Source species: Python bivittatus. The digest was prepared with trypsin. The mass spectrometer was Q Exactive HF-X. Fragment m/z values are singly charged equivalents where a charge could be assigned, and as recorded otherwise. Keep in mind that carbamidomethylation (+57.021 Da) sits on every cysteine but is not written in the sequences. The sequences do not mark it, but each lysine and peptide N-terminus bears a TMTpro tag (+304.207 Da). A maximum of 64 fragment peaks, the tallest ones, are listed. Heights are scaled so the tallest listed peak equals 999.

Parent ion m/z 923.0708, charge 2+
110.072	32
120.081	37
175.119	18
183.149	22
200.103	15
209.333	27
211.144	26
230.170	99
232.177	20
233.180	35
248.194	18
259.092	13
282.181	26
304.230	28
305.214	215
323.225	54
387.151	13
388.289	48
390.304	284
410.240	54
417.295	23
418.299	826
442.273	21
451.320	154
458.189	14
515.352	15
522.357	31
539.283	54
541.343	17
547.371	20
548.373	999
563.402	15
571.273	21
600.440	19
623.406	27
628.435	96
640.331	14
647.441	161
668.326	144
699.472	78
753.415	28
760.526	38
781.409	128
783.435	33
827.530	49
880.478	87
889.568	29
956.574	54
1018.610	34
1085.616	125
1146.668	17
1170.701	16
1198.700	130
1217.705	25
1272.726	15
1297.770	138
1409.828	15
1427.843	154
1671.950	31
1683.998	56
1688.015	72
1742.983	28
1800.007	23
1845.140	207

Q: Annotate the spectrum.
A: y1 +K (451.320) | y2 +P (548.373) | y3 +V (647.441) | y4 +I (760.526) | y5 +E (889.568) | y6 +E (1018.610) | y7 +Q (1146.668) | y8 +A (1217.705) | y10 +PL (1427.843) | b1 +I (418.299) | b2 +P (515.352) | b3 +L (628.435) | b4 +A (699.472) | b5 +Q (827.530) | b6 +E (956.574) | b7 +E (1085.616) | b8 +I (1198.700) | b9 +V (1297.770) | y10-H2O (1409.828) | a1 (390.304) | a3 (600.440) | a8 (1170.701) | precursor (1845.140) | internal PL-CO (183.149) | internal AQ (200.103) | internal PL (211.144) | internal EE (259.092) | internal PLA (282.181) | internal QEE (387.151) | internal PLAQ (410.240) | internal AQEE (458.189) | internal PLAQE (539.283) | internal PLAQEE (668.326) | tag ion (305.214)

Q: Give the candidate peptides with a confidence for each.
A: {"IPLAQEEIVPK": "high"}

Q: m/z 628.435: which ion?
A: Assignment for m/z 628.435: b3, i.e. the first 3 residues (IPL), charge 1+.

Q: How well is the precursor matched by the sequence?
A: Using the theoretical m/z of 923.0707, one obtains an error of +0.1 ppm.